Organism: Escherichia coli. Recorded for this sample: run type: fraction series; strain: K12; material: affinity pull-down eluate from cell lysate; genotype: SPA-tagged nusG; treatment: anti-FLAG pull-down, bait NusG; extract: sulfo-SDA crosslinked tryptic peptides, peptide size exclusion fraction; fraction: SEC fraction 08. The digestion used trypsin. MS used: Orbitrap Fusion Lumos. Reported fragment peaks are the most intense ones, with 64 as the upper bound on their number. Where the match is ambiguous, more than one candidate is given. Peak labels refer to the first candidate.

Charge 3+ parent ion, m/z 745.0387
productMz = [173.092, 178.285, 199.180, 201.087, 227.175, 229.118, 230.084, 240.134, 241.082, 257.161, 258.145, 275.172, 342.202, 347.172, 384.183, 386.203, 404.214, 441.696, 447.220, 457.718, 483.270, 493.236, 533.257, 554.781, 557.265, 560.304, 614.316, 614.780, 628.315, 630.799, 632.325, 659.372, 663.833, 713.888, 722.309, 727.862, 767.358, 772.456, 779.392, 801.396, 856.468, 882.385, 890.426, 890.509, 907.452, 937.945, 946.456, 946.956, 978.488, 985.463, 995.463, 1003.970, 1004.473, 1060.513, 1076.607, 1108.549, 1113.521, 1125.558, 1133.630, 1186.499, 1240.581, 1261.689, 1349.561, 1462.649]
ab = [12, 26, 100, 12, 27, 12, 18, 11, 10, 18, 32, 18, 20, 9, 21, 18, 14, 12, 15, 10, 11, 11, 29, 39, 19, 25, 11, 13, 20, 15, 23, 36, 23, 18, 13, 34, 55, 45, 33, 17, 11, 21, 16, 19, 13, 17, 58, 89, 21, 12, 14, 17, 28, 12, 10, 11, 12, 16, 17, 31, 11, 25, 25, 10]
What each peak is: a2 (199.180), b2 (227.175), int. LD (229.118), y2-H2O (257.161), y2-NH3 (258.145), y2 (275.172), b3 (342.202), int. FAQ (347.172), y3-H2O (386.203), y3 (404.214), y4 (533.257), b9 2+ (554.781), y5-H2O (614.316), b10 2+ (628.315), y5 (632.325), b11 2+ (663.833), b12 2+ (727.862), int. PNRFHD (767.358), y6 (779.392), b13 2+ (801.396), b7 (856.468), y7-NH3 (890.426), y7 (907.452), y15-NH3 2+ (937.945), y15 2+ (946.456), y15 2+ 13C (946.956), y8 (978.488), y16-NH3 2+ (995.463), y16 2+ (1003.970), y16 2+ 13C (1004.473), y17 2+ (1060.513), b9 (1108.549), y9 (1125.558), y10 (1240.581)
Sequence: LLDPNRFHDFAQFVEEQK
Conf.: 99%
Lower-ranked matches: none in contention
Modified residues: none
Elemental formula: C102H149N27O30
Theoretical neutral mass: 2232.0964 Da
Bond coverage: 13 of 17
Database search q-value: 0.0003
From protein: RNA polymerase-associated protein RapA (rapA, P60241)
Organism: Escherichia coli